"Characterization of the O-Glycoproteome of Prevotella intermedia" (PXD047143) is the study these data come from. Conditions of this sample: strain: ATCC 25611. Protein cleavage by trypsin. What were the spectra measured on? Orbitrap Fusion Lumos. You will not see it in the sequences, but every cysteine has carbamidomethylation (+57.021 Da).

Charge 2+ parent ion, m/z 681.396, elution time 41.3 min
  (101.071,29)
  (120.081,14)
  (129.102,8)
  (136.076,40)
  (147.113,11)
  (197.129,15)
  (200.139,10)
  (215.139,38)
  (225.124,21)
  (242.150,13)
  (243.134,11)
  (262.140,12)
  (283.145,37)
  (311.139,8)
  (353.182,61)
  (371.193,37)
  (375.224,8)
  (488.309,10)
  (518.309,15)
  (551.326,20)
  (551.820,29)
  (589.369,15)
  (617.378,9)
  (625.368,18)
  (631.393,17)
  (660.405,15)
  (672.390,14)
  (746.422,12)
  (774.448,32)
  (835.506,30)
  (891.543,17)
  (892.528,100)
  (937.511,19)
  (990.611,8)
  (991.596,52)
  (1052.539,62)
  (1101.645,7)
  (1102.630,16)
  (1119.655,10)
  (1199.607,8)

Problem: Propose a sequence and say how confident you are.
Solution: ELQVGPLHLLN[Deamidated]K (0.99)

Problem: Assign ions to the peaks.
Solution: imm Q at 101.07, y1-H2O at 129.10, y1 at 147.11, a2 at 215.14, b2-H2O at 225.12, internal-LQ at 242.15, b2 at 243.13, y2 at 262.14, b3-H2O at 353.18, b3 at 371.19, y3 at 375.22, y4 at 488.31, y10-NH3++ at 551.82, y5 at 625.37, precursor-H2O++ at 672.39, y7 at 835.51, y8 at 892.53, y9 at 991.60, y10-NH3 at 1102.63, y10 at 1119.66